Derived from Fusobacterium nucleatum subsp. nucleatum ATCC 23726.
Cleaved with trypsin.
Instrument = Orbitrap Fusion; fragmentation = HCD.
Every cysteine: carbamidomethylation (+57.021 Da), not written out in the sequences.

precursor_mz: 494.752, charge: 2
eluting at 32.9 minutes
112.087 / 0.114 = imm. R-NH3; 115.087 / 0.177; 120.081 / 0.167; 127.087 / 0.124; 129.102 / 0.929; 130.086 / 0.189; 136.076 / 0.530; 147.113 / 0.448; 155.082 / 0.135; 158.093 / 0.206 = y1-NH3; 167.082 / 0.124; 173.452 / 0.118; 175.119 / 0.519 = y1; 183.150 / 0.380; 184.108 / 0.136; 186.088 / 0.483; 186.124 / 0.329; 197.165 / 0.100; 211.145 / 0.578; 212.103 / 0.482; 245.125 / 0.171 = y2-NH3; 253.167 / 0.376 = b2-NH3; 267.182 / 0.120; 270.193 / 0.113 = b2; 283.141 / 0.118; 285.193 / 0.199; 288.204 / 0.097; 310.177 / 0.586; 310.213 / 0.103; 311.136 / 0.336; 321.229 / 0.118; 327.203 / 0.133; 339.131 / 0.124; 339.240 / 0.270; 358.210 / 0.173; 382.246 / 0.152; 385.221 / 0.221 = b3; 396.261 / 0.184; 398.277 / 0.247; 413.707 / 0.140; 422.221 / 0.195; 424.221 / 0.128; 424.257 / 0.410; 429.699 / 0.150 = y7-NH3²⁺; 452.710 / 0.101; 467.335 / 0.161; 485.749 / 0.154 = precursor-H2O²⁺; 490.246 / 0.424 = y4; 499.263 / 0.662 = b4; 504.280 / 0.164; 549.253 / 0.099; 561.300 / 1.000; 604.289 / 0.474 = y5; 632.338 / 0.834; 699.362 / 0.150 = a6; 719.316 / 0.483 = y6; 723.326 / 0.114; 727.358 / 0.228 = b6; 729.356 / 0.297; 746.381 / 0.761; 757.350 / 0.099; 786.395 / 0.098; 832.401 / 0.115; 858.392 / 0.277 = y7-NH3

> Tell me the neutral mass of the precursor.
The expression (m/z − 1.00728) × 2 evaluates to 987.489 Da.

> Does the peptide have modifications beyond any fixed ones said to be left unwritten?
No reportable modification.

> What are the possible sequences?
LRDNPMSR
How sure: 99%
Other candidates: none in contention

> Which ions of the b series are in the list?
b2, b3, b4 and b6.

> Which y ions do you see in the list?
y1, y4, y5 and y6.

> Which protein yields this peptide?
Ankyrin repeat protein (HMPREF0397_0783, D5RC48), residues 13 to 20.

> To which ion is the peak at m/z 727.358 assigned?
What appears at m/z 727.358 is b6, namely the first 6 residues (LRDNPM), charge 1+.